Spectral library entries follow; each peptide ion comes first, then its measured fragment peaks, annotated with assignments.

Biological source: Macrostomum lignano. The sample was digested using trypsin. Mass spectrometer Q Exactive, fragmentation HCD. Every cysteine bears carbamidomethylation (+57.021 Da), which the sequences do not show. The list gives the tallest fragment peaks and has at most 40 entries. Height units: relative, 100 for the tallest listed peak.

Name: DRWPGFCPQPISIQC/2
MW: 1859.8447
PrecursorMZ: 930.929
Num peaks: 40
101.072 21 imm. Q
115.087 11
120.081 23 imm. F
129.066 14
129.102 29
133.043 13 imm. C(cam)
136.076 13
173.129 38 int. IS-CO
179.049 46 y1
181.061 17
183.149 39 int. PI-CO
201.124 21 int. IS
211.144 17 int. PI
226.119 37 int. PQ
242.150 20 int. IQ
255.109 19 b2-NH3
272.135 34 b2
280.166 37 int. PIS-H2O
289.097 100 y2-H2O
290.081 96 y2-NH3
298.176 24 int. PIS
307.107 54 y2
329.182 18 int. SIQ
393.249 11
394.160 12
458.214 19 b3
539.318 10 int. PISIQ
572.753 10 b9++
717.361 17 y6
731.362 12 a6
759.358 20 b6
891.391 12 a7
919.388 28 b7
1116.505 25 a9
1144.500 49 b9
1326.644 27 a11
1354.634 11 b11
1355.639 11 b11 13C
1526.755 16
1527.760 17
Confidence in the match: high

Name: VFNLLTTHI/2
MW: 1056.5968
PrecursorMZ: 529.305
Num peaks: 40
110.072 27 imm. H
120.081 100 imm. F
129.102 8
133.061 8
136.076 7
143.118 16
156.077 4
157.133 6
171.113 7
175.119 5
185.129 4
197.129 4 int. LT-H2O
197.165 4
200.140 15 int. NL-CO
211.180 6
213.087 8
215.140 4 int. LT
219.150 63 a2
228.135 9 int. NL
230.114 60
239.114 10 int. TH
247.144 23 b2
251.150 4 y2-H2O
262.119 13 int. FN
269.161 46 y2
340.161 8 int. TTH
341.218 8 int. NLL
361.186 15 b3
365.094 6
370.208 15 y3
443.266 4
453.246 4 y4-H2O
471.256 19 y4
501.248 4
503.174 4
584.341 17 y5
586.340 4
697.424 8 y6
748.717 8
811.466 11 y7
Confidence in the match: high

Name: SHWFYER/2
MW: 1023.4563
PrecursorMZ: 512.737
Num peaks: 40
102.056 9 imm. E
110.072 77 imm. H
112.087 12 imm. R-NH3
120.081 66 imm. F
129.102 41
133.043 10
136.076 49 imm. Y
143.118 12
147.113 15
152.082 13
158.092 16 y1-NH3
159.092 22 imm. W
166.061 16
166.086 8
167.093 32
173.128 13
175.119 86 y1
177.102 18
179.093 16
183.149 8
195.088 14
197.104 29 a2
201.123 11
207.088 11 b2-H2O
208.072 29
223.156 13
225.099 100 b2
249.159 16
251.150 10
271.177 8
287.135 9 y2-NH3
334.154 10 int. WF
353.703 17
400.218 12
411.176 8 b3
450.198 9 y3-NH3
469.217 9 y6++
613.343 8
614.294 32 y4
800.372 70 y5
Confidence in the match: high

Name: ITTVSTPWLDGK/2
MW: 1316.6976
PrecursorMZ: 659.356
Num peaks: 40
120.081 14
129.102 18 y1-H2O
130.087 11 y1-NH3
142.123 46
152.107 13
155.118 12
159.092 9 imm. W
169.134 12
173.129 95 int. TV-CO
175.108 9 int. TT-CO
185.092 18 int. TT-H2O
187.144 91 a2
197.129 62 b2-H2O
201.124 23 int. TV
203.103 12 int. TT
204.135 47 y2
209.208 13
209.230 58
209.241 35
215.139 42 b2
238.155 13
256.145 21 int. PW-CO
270.145 10
280.166 48
284.139 45 int. PW
284.160 13
298.176 67 b3-H2O
319.161 46 y3
371.192 10
397.221 17 int. PWL
432.246 38 y4
512.251 42 int. PWLD
584.803 10
618.325 12 y5
697.364 12 y6-H2O
715.378 100 y6
816.425 16 y7
903.457 46 y8
1002.524 13 y9
1103.570 10 y10
Confidence in the match: high

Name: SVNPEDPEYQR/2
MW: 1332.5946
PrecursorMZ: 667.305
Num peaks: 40
101.071 7 imm. Q
110.071 8
114.092 6
120.081 4
129.103 19
136.075 10 imm. Y
159.113 100 a2
169.097 4 b2-H2O
173.129 5
175.119 17 y1
187.108 35 b2
187.952 4
195.076 6
199.107 10 int. PE-CO
199.180 4
201.124 4
209.838 56
209.851 34
209.858 5
212.103 8 int. NP
213.086 5 int. DP
214.118 8 int. VN
227.103 18 int. PE
244.165 7
301.150 10 b3
307.093 4
324.117 5 int. PED-H2O
341.146 5 int. NPE
342.130 23 int. PED
346.670 11 y5++
466.240 13 y3
517.231 11 y8++
594.759 5
692.275 5
692.337 95 y5
807.359 12 y6
936.405 7 y7
968.336 4
1033.458 22 y8
1281.526 4
Confidence in the match: high